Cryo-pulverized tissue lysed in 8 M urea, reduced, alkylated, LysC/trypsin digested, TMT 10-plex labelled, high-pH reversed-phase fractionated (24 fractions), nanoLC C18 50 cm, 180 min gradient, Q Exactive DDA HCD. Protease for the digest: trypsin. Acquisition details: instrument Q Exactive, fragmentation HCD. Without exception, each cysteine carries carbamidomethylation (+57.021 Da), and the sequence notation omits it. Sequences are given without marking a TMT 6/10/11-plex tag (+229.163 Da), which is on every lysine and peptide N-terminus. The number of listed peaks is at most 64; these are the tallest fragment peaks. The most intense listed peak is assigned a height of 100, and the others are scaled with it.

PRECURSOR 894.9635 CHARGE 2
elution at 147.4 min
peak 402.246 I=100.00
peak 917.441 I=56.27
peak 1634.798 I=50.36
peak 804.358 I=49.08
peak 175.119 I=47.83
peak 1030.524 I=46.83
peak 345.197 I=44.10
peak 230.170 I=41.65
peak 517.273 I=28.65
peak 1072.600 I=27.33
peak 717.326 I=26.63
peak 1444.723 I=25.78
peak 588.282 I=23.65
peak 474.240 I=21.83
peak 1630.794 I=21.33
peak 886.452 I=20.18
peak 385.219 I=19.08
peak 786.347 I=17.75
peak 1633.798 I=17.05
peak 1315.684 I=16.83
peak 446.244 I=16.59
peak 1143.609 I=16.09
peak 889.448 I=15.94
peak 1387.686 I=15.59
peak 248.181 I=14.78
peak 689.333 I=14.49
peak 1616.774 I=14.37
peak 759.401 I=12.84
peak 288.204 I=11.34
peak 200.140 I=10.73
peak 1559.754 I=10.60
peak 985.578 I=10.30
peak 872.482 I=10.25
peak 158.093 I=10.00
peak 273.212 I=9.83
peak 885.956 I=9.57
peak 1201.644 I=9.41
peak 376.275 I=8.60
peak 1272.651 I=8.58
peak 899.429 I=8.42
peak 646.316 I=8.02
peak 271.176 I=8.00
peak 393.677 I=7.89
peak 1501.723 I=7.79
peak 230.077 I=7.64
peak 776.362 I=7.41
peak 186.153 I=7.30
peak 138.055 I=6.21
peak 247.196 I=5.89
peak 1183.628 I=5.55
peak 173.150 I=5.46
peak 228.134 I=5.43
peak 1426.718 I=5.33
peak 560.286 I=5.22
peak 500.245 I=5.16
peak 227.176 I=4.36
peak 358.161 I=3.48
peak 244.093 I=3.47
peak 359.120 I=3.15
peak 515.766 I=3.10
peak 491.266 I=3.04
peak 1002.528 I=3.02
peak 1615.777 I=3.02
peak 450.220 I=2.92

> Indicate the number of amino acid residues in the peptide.
The peptide has 13 residues.

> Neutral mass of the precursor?
The expression (m/z − 1.00728) × 2 evaluates to 1787.912 Da.

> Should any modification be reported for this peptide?
No, there is none to report.

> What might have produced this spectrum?
DENESLLLEDNIR
Match probability: 99%

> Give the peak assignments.
158.093 [y1-NH3]; 175.119 [y1]; 200.140 [internal NI-CO]; 227.176 [internal LL]; 228.134 [internal NI]; 230.077 [internal DN]; 230.170 [cleaved tag]; 244.093 [internal EN]; 271.176 [y2-NH3]; 288.204 [y2]; 345.197 [b1]; 358.161 [internal LED]; 359.120 [internal EDN]; 385.219 [y3-NH3]; 402.246 [y3]; 446.244 [a2]; 474.240 [b2]; 500.245 [y4-NH3]; 517.273 [y4]; 560.286 [a3]; 588.282 [b3]; 646.316 [y5]; 689.333 [a4]; 717.326 [b4]; 759.401 [y6]; 776.362 [a5]; 786.347 [b5-H2O]; 804.358 [b5]; 872.482 [y7]; 885.956 [parent-H2O++]; 886.452 [parent-NH3++]; 889.448 [a6]; 899.429 [b6-H2O]; 917.441 [b6]; 1002.528 [a7]; 1030.524 [b7]; 1072.600 [y9]; 1143.609 [b8]; 1183.628 [y10-H2O]; 1201.644 [y10]; 1272.651 [b9]; 1315.684 [y11]; 1387.686 [b10]; 1426.718 [y12-H2O]; 1444.723 [y12]; 1501.723 [b11]